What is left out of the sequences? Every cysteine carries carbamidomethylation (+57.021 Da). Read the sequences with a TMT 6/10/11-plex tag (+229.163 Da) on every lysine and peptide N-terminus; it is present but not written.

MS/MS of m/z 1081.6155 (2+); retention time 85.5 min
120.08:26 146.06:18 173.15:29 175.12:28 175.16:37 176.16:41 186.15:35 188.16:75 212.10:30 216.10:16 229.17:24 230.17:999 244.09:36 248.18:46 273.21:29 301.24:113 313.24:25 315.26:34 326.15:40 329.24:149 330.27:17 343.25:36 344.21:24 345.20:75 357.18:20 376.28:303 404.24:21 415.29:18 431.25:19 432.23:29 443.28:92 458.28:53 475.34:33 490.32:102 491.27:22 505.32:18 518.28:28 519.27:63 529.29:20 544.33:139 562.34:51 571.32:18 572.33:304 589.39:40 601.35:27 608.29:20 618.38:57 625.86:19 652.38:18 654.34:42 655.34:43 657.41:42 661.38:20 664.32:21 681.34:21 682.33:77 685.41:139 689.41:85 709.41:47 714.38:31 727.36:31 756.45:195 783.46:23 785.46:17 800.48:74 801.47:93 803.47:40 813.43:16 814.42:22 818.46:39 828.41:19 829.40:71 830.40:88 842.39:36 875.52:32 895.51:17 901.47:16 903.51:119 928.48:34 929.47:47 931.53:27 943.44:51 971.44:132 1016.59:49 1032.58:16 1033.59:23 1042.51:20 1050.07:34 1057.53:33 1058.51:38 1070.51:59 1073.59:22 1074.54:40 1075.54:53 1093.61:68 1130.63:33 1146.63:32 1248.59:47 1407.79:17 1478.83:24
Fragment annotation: y1 +K = 376.28, y2 +N = 490.32, y3 +Q = 618.38, y4 +A = 689.41, y5 +E = 818.46, y7 +TL = 1032.58, y8 +N = 1146.63, b1 +V = 329.24, b2 +N = 443.28, b3 +E = 572.33, b4 +I = 685.41, b5 +A = 756.45, b6 +F = 903.51, b7 +I = 1016.59, b8 +N = 1130.63, y3-NH3 = 601.35, a1 = 301.24, a2 = 415.29, a3 = 544.33, a4 = 657.41, a6 = 875.52, int NEI = 357.18, immonium F = 120.08, intact tag = 230.17
Match: VNEIAFINTLEAQNK [0.99]
PTMs: only the fixed ones; Formula: C91[13C]8H162N22[15N]2O29; Calculated mass: 2161.2149 Da; Mass error: +0.7 ppm; Intensity explained: 53%; Bonds covered: 13 of 14; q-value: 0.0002; Residues the ladder does not order: T9-L10

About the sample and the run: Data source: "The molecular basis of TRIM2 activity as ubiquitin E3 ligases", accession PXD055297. Species listed for the study: Homo sapiens and Mus musculus. The sample: method: TMT isobaric labelling, high pH reversed-phase fractionation, nanoLC-MS/MS DDA; fraction: fraction 3. Protein digestion was performed with trypsin. The data were collected using HCD fragmentation.